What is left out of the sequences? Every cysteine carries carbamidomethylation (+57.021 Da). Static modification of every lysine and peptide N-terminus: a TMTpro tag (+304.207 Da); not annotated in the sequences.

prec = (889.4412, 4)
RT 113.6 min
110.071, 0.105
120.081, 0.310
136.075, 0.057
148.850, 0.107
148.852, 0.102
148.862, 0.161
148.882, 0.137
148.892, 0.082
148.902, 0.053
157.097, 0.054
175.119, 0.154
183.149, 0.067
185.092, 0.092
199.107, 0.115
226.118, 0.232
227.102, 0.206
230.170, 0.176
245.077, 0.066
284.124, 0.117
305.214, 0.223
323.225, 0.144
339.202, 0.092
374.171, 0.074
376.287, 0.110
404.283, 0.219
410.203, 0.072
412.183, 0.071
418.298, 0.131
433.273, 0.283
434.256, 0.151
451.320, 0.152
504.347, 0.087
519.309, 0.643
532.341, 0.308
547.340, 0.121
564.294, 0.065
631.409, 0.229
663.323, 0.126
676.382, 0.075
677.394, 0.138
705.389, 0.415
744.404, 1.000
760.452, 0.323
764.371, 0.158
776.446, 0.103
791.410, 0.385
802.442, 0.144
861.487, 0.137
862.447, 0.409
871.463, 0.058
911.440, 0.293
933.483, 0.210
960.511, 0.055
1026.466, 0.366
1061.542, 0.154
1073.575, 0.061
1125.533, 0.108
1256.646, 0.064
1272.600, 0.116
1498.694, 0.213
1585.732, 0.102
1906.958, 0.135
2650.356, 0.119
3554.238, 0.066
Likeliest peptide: QVVEEPSPQLPADQFSPEFVDFTSQCLR (confidence 0.99)
Mods: only the fixed ones | Formula: C152[13C]7H241N37[15N]2O51S | Backbone bonds with an ion: 14 of 27 | Protein match: Dual specificity mitogen-activated protein kinase kinase 3 (Map2k3, O09110) | Residues: 280-307 | Species: Mus musculus | Stretches of unproven order: E5-S7, P8-F15, P17-E18, S24-L27
Assigned peaks: 120.08 -> Imm-F; 175.12 -> y1; 284.12 -> int(PAD); 305.21 -> intact tag; 339.20 -> int(PQL); 374.17 -> y6-17^2; 410.20 -> int(PSPQ); 412.18 -> int(PADQ); 433.27 -> b1; 504.35 -> a2; 532.34 -> b2; 631.41 -> b3; 663.32 -> y5; 760.45 -> b4; 764.37 -> y6; 911.44 -> y7; 1026.47 -> y8; 1073.58 -> b7; 1125.53 -> y9; 1272.60 -> y10; 1498.69 -> y12; 1585.73 -> y13

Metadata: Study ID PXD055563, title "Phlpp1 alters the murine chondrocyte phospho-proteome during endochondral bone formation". The sample was sourced from Mus musculus. Conditions of this sample: material: chondrocytes; extract: total protein (unenriched); fraction: 06. Proteolytic enzyme: trypsin. Measured on Orbitrap Fusion Lumos.